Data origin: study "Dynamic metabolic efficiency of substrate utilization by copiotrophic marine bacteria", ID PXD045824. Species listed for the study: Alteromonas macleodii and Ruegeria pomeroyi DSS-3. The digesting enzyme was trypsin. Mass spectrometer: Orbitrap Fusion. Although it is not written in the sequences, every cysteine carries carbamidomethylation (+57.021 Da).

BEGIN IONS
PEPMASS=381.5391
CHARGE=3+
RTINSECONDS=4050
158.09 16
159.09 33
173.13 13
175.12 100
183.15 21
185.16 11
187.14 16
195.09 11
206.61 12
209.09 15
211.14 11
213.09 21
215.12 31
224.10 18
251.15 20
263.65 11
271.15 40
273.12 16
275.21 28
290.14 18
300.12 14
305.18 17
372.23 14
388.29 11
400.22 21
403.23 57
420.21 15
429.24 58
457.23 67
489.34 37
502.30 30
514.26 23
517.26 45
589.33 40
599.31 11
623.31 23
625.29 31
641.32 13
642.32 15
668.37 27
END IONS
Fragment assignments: 158.09 is y1-NH3, 159.09 is imm. W, 175.12 is y1, 271.15 is b2, 273.12 is y2-NH3, 290.14 is y2, 403.23 is y3, 429.24 is a3, 457.23 is b3, 502.30 is y4, 589.33 is y5, 623.31 is b5-H2O, 641.32 is b5, 668.37 is y6-H2O
Sequences that fit: {"RNWPSVLDR": "almost certain, 99%"}
Formula: C50H79N17O14
Calculated monoisotopic mass: 1141.5992 Da
Cleavages seen: 7 of 8
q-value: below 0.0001
Protein match: Twin-arginine translocation pathway signal sequence domain protein, putative (SPO1152, Q5LUA3)
Stretches of unproven order: R1-N2